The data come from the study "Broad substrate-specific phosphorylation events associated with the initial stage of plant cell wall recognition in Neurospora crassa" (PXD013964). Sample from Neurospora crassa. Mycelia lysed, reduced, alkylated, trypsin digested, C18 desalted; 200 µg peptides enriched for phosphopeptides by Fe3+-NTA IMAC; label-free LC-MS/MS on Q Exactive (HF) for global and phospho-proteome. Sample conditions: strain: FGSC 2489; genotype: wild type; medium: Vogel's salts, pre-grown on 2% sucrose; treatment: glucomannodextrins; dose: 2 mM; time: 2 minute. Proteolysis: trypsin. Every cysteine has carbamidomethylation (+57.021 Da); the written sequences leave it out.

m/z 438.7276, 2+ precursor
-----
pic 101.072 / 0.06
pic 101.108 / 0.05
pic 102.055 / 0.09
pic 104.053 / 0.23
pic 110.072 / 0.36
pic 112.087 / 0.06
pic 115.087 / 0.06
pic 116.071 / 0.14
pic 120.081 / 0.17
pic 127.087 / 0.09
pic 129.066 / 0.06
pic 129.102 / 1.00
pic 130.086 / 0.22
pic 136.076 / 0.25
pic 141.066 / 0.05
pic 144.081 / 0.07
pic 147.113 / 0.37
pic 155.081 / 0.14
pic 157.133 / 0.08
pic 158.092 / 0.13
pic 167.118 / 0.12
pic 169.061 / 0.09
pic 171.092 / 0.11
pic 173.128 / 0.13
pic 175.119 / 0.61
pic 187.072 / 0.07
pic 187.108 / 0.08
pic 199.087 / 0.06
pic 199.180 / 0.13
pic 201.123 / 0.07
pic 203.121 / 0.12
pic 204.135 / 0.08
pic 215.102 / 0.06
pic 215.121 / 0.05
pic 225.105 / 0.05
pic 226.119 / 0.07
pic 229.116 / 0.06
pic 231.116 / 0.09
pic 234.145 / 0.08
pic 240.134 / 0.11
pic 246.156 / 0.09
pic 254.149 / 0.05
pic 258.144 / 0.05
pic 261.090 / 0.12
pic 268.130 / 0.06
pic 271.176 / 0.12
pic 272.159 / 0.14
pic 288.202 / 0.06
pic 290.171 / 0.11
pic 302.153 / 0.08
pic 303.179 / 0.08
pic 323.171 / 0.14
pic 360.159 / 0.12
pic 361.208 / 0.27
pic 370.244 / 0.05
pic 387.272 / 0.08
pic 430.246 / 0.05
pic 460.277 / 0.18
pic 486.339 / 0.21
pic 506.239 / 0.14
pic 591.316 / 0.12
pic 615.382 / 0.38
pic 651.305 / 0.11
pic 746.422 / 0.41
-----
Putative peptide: EGVMVAE(+14.02)K, probability 90%
Precursor mass error: -1.8 ppm; Intensity explained: 34%; Bonds covered: 6 of 7; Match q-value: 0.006; Source protein: Plectin/eS10 N-terminal domain-containing protein (NCU06743, F5HE85); Species: Neurospora crassa; Residues whose order the peaks leave open: E1-G2
Fragment ions: 101.108 imm. K; 102.055 a1; 104.053 imm. M; 129.102 y1-H2O; 130.086 y1-NH3; 147.113 y1; 169.061 b2-H2O; 187.072 b2; 258.144 a3; 268.130 b3-H2O; 272.159 y2-H2O; 290.171 y2; 302.153 internal MVA; 361.208 y3; 460.277 y4; 591.316 y5